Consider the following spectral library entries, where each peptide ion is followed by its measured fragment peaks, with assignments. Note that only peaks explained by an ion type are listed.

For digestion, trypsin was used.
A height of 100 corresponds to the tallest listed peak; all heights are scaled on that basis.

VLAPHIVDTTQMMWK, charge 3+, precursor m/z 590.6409
104.0531 11 imm M
110.0714 36 imm H
129.1022 35 y1-H2O
130.0861 13 y1-NH3
141.1020 8 AP-CO internal
147.1126 27 y1
159.0916 35 imm W
169.0967 7 AP internal
185.1646 100 a2
207.1228 12 PH-CO internal
213.1594 40 b2
223.1548 31 HI-CO internal
235.1185 64 PH internal
251.1500 21 HI internal
306.1561 25 APH internal
316.1644 8 y2-NH3
333.1912 34 y2
348.2030 13 PHI internal
419.2403 17 LAPH internal
464.2318 14 y3
518.3077 12 b5
562.2979 8 PHIVD internal
595.2692 15 y4
695.3345 26 y11++
723.3238 8 y5
743.8616 15 y12++
779.3796 6 y13++
925.4230 14 y7
1040.4553 18 y8
1139.5195 45 y9
1252.6035 26 y10
1389.6565 7 y11
Match confidence: confident

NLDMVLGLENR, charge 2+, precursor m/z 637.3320
104.0531 6 imm M
143.1178 5 LG-CO internal
158.0928 3 y1-NH3
171.1127 8 LG internal
175.1186 20 y1
200.1389 78 a2
201.1233 8 LD-CO internal
211.1075 13 b2-NH3
228.1338 65 b2
229.1177 5 LD internal
247.0742 7 DM internal
272.1347 5 y2-NH3
289.1612 22 y2
326.1338 7 b3-NH3
343.1602 47 b3
346.1423 8 DMV internal
418.2042 7 y3
474.2005 17 b4
531.2869 7 y4
573.2695 7 b5
588.3086 82 y5
684.3679 6 y6-NH3
701.3920 100 y6
800.4601 48 y7
931.5012 38 y8
1046.5277 82 y9
Match confidence: confident

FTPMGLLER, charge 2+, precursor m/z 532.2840
102.0550 4 imm E
104.0528 4 imm M
120.0807 64 imm F
158.0918 11 y1-NH3
175.1186 43 y1
201.1052 43 PM-CO internal
221.1280 49 a2
229.0990 17 PM internal
249.1214 12 b2
286.1201 4 PMG internal
287.1341 4 y2-NH3
408.2247 63 y7++
417.2450 4 y3
530.3257 3 y4
587.3495 100 y5
718.3887 73 y6
797.4316 3 y7-H2O
815.4422 94 y7
Match confidence: confident